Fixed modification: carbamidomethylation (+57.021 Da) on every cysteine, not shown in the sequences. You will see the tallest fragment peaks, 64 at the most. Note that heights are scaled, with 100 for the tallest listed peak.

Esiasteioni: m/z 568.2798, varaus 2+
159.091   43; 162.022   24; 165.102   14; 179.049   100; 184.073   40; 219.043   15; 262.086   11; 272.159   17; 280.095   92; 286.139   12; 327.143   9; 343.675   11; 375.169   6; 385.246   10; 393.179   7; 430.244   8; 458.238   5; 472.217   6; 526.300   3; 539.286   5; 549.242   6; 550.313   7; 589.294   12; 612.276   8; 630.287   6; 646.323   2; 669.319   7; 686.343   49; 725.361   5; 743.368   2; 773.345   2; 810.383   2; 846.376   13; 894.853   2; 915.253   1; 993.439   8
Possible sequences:
#1 DGIWTGLITC - 0.99
Elemental formula: C50H78N12O16S
Monoisotopic mass: 1134.5379 Da
Precursor mass error: +6.2 ppm
Explained intensity: 58%
Backbone bonds with an ion: 6 of 9
Taxon: Salmo salar
Neutral mass: 1134.545 Da
Peptide ends: one end was not made by the enzyme
Fragment annotation: imm(W) = 159.091; y1 = 179.049; y2-H2O = 262.086; internal TGL = 272.159; y2 = 280.095; b3 = 286.139; y3-H2O = 375.169; internal TGLI = 385.246; y3 = 393.179; internal GIWT = 458.238; b4 = 472.217; b6-H2O = 612.276; b6 = 630.287; y6-H2O = 646.323; b7-H2O = 725.361; b7 = 743.368

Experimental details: Sample from Salmo salar. Recorded for this sample: material: blood plasma. Protease: trypsin. The mass spectrometer was Q Exactive.